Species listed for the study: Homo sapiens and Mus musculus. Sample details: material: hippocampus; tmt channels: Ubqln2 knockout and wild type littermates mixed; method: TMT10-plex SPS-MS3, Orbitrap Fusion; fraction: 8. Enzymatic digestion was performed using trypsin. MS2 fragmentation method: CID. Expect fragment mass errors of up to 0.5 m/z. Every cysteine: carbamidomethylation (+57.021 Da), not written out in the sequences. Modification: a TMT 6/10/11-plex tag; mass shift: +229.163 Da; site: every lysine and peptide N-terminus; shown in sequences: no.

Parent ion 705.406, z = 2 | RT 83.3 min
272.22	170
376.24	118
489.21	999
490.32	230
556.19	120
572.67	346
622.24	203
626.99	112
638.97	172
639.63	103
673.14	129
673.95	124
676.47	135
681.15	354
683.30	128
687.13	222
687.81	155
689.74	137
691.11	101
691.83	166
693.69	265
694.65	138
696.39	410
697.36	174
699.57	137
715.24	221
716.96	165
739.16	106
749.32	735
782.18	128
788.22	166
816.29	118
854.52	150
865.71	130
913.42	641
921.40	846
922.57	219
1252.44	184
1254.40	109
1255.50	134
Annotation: 376.24 [y1] | 489.21 [y2] | 622.24 [b4] | 921.40 [b7] | 683.30 [y4-H2O] | 788.22 [b6-H2O or y5] | 696.39 [p-H2O(2+)] | 490.32 [y2 13C] | 922.57 [b7 13C]
Likeliest peptide: GSTFSPDLK
Confidence: 90%
Modifications: only the fixed ones
Chemical formula: C58[13C]8H106N12[15N]2O19
Monoisotopic mass: 1408.7968 Da
Intensity explained: 35%
Bond coverage: 3 of 8
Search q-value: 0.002
Measured neutral mass: 1408.797 Da